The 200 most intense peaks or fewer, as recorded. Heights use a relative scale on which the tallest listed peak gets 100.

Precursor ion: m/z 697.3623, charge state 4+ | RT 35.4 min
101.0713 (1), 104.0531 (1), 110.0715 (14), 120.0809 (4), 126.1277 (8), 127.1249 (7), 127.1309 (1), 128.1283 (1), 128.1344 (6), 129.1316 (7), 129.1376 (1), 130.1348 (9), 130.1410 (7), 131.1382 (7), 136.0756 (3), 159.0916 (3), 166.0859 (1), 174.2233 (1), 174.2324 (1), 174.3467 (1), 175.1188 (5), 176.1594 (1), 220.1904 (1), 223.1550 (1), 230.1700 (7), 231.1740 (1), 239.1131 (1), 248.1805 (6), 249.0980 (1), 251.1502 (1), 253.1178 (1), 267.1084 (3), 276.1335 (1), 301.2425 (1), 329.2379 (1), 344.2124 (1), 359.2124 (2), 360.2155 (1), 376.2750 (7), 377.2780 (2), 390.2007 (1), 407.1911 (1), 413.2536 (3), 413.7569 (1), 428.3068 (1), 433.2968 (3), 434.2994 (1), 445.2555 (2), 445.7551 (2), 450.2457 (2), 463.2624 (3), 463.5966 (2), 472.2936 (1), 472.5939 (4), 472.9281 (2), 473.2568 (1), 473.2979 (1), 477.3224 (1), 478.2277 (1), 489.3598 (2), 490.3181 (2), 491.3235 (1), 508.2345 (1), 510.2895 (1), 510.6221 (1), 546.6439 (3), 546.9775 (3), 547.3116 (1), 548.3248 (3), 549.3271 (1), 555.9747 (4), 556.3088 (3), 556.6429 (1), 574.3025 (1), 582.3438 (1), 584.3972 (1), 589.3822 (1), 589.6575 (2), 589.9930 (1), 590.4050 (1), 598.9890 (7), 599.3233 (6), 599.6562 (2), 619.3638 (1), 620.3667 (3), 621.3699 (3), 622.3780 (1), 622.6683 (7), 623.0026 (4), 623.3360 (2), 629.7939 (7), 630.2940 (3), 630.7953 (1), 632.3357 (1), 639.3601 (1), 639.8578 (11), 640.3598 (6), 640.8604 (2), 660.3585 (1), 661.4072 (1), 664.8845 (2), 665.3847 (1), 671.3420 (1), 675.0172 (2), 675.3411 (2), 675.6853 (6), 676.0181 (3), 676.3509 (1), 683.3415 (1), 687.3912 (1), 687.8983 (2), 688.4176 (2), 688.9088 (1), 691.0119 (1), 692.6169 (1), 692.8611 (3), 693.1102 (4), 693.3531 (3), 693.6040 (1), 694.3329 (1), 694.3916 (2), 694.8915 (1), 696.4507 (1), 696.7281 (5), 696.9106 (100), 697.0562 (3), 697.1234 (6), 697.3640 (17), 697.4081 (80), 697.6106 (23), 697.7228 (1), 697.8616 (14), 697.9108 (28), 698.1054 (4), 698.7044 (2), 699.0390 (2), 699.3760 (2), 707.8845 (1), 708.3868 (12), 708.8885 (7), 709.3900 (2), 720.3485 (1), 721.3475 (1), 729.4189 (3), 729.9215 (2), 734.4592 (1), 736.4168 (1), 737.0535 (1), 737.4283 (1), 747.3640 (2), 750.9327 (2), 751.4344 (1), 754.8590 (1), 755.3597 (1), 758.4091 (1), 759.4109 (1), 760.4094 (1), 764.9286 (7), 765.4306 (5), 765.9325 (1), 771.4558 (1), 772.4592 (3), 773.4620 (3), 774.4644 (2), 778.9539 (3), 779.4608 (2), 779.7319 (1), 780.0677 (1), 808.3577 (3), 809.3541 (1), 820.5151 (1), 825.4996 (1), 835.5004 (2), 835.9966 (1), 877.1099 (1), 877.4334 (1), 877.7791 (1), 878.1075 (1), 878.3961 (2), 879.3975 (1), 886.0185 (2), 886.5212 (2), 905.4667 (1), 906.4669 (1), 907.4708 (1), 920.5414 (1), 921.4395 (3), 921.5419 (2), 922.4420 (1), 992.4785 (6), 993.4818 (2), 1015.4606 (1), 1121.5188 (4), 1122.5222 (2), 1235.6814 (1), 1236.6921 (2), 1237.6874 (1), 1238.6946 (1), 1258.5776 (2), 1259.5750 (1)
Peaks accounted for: 175.12: y1, 450.25: y3, 808.36: y6, 921.44: y7, 992.48: y8, 1121.52: y9, 1258.58: y10, 629.79: y10^2, 754.86: y12^2, 344.21: b1, 582.34: b6^2, 639.86: b7^2, 708.39: b8^2, 472.59: b8^3, 764.93: b9^2, 510.29: b9^3, 555.97: b10^3, 598.99: b11^3, 622.67: b12^3, 660.36: b13^3, 779.73: b16^3, 692.86: parent-H2O^4, 693.11: parent-NH3^4, 697.36: parent^4, 223.16: internal HI-CO, 239.11: internal HE-CO, 249.10: internal HE-H2O, 251.15: internal HI, 267.11: internal HE, 276.13: internal FQ, 101.07: imm. Q, 110.07: imm. H, 120.08: imm. F, 136.08: imm. Y, 230.17: cleaved tag, 126.13: reporter ion, 127.12: reporter ion, 127.13: reporter ion, 128.13: reporter ion, 128.13: reporter ion, 129.13: reporter ion, 129.14: reporter ion, 130.13: reporter ion, 130.14: reporter ion, 131.14: reporter ion, 231.17: cleaved tag+i, 472.93: b8^3+i, 510.62: b9^3+i, 556.31: b10^3+i, 556.64: b10^3+2i, 599.32: b11^3+i, 599.66: b11^3+2i, 623.00: b12^3+i, 623.34: b12^3+2i, 630.29: y10^2+i, 630.80: y10^2+2i, 640.36: b7^2+i, 640.86: b7^2+2i, 697.61: parent^4+i, 697.86: parent^4+2i, 708.89: b8^2+i, 709.39: b8^2+2i, 755.36: y12^2+i, 765.43: b9^2+i, 765.93: b9^2+2i, 780.07: b16^3+i, 809.35: y6+i, 922.44: y7+i, 993.48: y8+i, 1122.52: y9+i, 1259.58: y10+i
Possible identities: {"[+229.1629]-NIGEYK[+229.1629]DHIHEALDNEFQR": "99%"}
Molecular formula: C117[13C]8H190N32[15N]2O38 | Matched intensity: 42% | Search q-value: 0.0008 | Observed mass: 2785.420 Da

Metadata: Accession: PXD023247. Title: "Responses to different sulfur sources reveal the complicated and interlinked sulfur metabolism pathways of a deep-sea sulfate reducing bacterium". Sample source (organism): Oceanidesulfovibrio marinus. Sample conditions: run type: fraction series; strain: CS1; material: cells. Proteolysis: trypsin. The instrument was Q Exactive Plus, and the fragmentation method was HCD.